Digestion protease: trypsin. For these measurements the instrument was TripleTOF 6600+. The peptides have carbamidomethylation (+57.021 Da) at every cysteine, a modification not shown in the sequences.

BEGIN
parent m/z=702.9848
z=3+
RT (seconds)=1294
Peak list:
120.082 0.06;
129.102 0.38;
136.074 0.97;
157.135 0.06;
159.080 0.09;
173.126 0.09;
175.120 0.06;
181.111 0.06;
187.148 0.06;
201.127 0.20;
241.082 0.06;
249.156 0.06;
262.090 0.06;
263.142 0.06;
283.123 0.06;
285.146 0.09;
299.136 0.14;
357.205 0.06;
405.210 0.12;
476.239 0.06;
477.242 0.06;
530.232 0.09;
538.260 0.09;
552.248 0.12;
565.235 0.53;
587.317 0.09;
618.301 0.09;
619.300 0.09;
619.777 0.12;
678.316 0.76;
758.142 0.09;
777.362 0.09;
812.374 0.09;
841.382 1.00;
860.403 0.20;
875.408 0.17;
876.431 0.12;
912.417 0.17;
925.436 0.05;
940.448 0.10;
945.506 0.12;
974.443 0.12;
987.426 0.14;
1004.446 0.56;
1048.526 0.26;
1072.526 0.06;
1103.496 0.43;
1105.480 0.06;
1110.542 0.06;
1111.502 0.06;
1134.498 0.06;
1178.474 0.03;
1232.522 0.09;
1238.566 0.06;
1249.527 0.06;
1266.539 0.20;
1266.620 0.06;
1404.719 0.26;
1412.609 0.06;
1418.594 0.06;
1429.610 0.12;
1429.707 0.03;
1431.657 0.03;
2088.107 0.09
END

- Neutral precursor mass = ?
  2105.933 Da = 3 × (m/z − 1.00728).

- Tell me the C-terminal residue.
  R, arginine.

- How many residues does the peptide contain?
  Length: 17 residues.

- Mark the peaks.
  175.120: y1 | 405.210: y3 | 565.235: y4 | 283.123: y4(2+) | 678.316: y5 | 841.382: y6 | 1004.446: y7 | 1418.594: y11 | 618.301: b5 | 860.403: b8 | 974.443: b9 | 1103.496: b10 | 552.248: b10(2+) | 1266.539: b11 | 1429.610: b12 | 987.426: y7-NH3 | 1249.527: b11-NH3 | 1412.609: b12-NH3 | 120.082: imm F | 136.074: imm Y

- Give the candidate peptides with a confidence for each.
  * YGIFHAGNNEYYICTER: confident, 99%

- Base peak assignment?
  For m/z 841.382, the assignment is y6: the last 6 residues (YICTER), charge 1+.

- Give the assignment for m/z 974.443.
  Identity of m/z 974.443: b9 - the first 9 residues (YGIFHAGNN), charge 1+.

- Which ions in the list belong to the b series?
  b5, b8, b9, b10, b11 and b12.